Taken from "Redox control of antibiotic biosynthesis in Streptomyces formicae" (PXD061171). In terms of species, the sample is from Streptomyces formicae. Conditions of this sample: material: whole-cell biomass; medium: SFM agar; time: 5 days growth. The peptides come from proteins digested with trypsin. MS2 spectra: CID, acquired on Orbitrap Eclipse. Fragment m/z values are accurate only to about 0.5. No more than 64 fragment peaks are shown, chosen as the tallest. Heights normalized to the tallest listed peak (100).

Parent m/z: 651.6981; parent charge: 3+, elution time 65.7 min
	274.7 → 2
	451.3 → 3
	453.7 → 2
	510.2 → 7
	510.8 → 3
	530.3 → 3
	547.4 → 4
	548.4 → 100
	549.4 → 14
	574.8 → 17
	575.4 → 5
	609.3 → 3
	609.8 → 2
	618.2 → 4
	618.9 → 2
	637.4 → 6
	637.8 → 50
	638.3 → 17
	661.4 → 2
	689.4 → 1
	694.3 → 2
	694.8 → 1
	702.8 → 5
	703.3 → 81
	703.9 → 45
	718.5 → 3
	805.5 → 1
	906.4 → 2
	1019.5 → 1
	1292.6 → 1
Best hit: (+304.21)-GAGDTEALESGLPK(+304.21) (very high)
Modifications: a TMTpro tag on the N-terminus and a TMTpro tag on K14; Bonds covered: 7 of 13; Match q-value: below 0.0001; Species: Streptomyces formicae; Measured neutral mass: 1952.072 Da
Peak identities:
	274.7 → 2 "unknown"
	451.3 → 3 "y1"
	453.7 → 2 "b7++"
	510.2 → 7 "b8++"
	510.8 → 3 "unknown"
	530.3 → 3 "y2-H2O"
	547.4 → 4 "unknown"
	548.4 → 100 "y2"
	549.4 → 14 "y2 isotope"
	574.8 → 17 "b9++"
	575.4 → 5 "unknown"
	609.3 → 3 "b10-H2O++"
	609.8 → 2 "unknown"
	618.2 → 4 "b10++"
	618.9 → 2 "unknown"
	637.4 → 6 "unknown"
	637.8 → 50 "b11-H2O++"
	638.3 → 17 "unknown"
	661.4 → 2 "y3"
	689.4 → 1 "unknown"
	694.3 → 2 "b12-H2O++"
	694.8 → 1 "unknown"
	702.8 → 5 "unknown"
	703.3 → 81 "b12++"
	703.9 → 45 "unknown"
	718.5 → 3 "y4"
	805.5 → 1 "y5"
	906.4 → 2 "b7"
	1019.5 → 1 "b8"
	1292.6 → 1 "b11"